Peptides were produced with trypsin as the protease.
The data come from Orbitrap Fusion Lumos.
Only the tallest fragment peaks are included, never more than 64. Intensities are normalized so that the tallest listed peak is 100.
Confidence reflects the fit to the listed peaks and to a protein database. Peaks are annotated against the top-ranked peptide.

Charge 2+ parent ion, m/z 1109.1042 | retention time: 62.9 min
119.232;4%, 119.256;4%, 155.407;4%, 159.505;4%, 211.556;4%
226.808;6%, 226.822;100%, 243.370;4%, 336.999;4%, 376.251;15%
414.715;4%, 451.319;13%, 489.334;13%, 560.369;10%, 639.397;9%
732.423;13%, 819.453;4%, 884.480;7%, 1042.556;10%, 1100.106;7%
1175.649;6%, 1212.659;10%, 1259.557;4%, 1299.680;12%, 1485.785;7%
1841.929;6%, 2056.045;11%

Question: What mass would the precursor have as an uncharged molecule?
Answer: M = (m/z − 1.00728) × 2 = 2216.194 Da.

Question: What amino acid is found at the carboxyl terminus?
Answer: K = lysine.

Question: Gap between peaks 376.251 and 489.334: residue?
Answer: Difference 113.083, in line with leucine or isoleucine (L/I) (residue mass 113.084).

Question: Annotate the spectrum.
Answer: b1 at 376.25, y1 at 451.32, b2 at 489.33, b3 at 560.37, y3 at 639.40, b5 at 732.42, b6 at 819.45, y6 at 884.48, y8 at 1042.56, p-H2O++ at 1100.11, b10 at 1175.65, y10 at 1212.66, y11 at 1299.68, y13 at 1485.79, y17 at 1841.93

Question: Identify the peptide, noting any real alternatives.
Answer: [TMTpro]-AIAGDSVSGLGTGGMSTK[TMTpro] (firm)